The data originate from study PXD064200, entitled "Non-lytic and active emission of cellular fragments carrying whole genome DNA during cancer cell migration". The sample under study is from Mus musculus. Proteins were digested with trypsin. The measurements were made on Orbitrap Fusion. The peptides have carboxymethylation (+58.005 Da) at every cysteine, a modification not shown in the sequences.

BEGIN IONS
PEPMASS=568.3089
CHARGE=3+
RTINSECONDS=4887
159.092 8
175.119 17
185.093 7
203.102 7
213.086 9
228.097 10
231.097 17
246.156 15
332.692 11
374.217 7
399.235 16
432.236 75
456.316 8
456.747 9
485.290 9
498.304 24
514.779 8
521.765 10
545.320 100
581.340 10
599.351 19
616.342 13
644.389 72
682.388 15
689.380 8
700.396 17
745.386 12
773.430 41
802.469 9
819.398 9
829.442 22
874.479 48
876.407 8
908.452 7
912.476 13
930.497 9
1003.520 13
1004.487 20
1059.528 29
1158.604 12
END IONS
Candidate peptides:
- KAGAAVTTETEVIWAR (prob. 99%)
Monoisotopic mass: 1701.9050 Da
Matched intensity: 81%
Bonds covered: 11 of 15
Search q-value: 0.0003
Measured neutral mass: 1701.905 Da
Matched peaks:
y1 175.119
y2 246.156
y3 432.236
y4 545.320
y5 644.389
y6 773.430
y7 874.479
y8 1003.520
b5 399.235
b6 498.304
b7 599.351
b8 700.396
b9 829.442
b10 930.497
b11 1059.528
b12 1158.604
b7-18 581.340
b8-18 682.388
b10-18 912.476
b10-18^2 456.747
int TT-18 185.093
int TT 203.102
int TE-18 213.086
int TE 231.097
Imm-W 159.092